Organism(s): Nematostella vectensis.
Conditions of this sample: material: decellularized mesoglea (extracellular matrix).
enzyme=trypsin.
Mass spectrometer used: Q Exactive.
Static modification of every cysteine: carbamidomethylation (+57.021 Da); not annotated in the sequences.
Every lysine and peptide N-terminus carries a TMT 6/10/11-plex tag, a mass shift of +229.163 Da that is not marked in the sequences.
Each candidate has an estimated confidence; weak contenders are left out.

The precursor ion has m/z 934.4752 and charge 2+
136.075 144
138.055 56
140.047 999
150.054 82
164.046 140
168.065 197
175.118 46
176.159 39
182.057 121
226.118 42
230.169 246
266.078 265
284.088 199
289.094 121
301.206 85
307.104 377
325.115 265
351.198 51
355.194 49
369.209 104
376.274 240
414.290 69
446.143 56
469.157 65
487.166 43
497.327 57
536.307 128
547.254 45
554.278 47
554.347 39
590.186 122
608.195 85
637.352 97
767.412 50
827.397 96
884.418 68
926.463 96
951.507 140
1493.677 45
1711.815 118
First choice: AITGNGNEDFEDK (fairly high)
Modified residues: only the fixed ones; Molecular formula: C74[13C]8H128N18[15N]2O29; Error: -0.4 ppm; Matched intensity: 15%; Protein match: PABS domain-containing protein (NEMVEDRAFT_v1g205902, A7S2S3); Residues: 271-283; Species: Nematostella vectensis; Residues the ladder does not order: T3-D9, F10-D12
Annotated peaks:
136.075 144 ?
138.055 56 ?
140.047 999 ?
150.054 82 ?
164.046 140 ?
168.065 197 ?
175.118 46 ?
176.159 39 ?
182.057 121 ?
226.118 42 ?
230.169 246 whole tag
266.078 265 ?
284.088 199 ?
289.094 121 ?
301.206 85 b1+
307.104 377 ?
325.115 265 ?
351.198 51 ?
355.194 49 ?
369.209 104 ?
376.274 240 y1+
414.290 69 b2+
446.143 56 ?
469.157 65 ?
487.166 43 ?
497.327 57 b3-H2O+
536.307 128 ?
547.254 45 ?
554.278 47 ?
554.347 39 b4-H2O+
590.186 122 ?
608.195 85 ?
637.352 97 ?
767.412 50 y4+
827.397 96 ?
884.418 68 ?
926.463 96 ?
951.507 140 ?
1493.677 45 ?
1711.815 118 ?